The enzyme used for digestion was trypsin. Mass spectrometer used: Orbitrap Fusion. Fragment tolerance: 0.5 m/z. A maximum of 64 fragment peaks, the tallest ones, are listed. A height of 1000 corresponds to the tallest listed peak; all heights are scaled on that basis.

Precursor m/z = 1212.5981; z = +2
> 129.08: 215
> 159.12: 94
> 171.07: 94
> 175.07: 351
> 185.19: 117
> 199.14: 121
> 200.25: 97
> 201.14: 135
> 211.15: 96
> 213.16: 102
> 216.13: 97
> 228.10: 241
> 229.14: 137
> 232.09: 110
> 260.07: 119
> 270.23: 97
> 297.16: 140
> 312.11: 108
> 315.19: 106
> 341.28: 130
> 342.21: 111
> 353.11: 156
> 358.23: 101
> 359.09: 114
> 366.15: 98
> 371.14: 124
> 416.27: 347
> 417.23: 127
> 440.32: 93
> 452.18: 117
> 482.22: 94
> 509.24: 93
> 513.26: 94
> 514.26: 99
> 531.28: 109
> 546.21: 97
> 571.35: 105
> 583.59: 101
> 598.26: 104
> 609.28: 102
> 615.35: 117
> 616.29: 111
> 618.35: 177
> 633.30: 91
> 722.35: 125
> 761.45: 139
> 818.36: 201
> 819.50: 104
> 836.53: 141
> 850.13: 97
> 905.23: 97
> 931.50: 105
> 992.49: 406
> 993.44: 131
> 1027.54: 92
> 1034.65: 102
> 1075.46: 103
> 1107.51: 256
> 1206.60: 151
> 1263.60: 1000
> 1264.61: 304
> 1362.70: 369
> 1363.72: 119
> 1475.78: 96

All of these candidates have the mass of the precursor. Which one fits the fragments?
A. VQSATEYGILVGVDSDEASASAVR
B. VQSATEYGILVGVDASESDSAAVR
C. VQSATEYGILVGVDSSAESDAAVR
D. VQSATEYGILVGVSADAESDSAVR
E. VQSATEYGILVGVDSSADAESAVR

(C)
b and y ion matches: 12 for A, 14 for B, 16 for C, 11 for D and 13 for E.

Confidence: 0.99
What each peak is: 175.07 (y1) | 211.15 (b2-NH3) | 228.10 (b2) | 297.16 (b3-H2O) | 315.19 (b3) | 358.23 (a4) | 416.27 (y4) | 417.23 (y4 13C) | 513.26 (y5-H2O) | 514.26 (y5-NH3) | 531.28 (y5) | 598.26 (b6-H2O) | 616.29 (b6) | 618.35 (y6) | 761.45 (b7-H2O) | 818.36 (b8-H2O or y8) | 836.53 (b8) | 931.50 (b9-H2O) | 992.49 (y10) | 993.44 (y10 13C) | 1034.65 (a10) | 1107.51 (y11) | 1206.60 (y12) | 1263.60 (y13) | 1264.61 (y13 13C) | 1362.70 (y14) | 1363.72 (y14 13C) | 1475.78 (y15)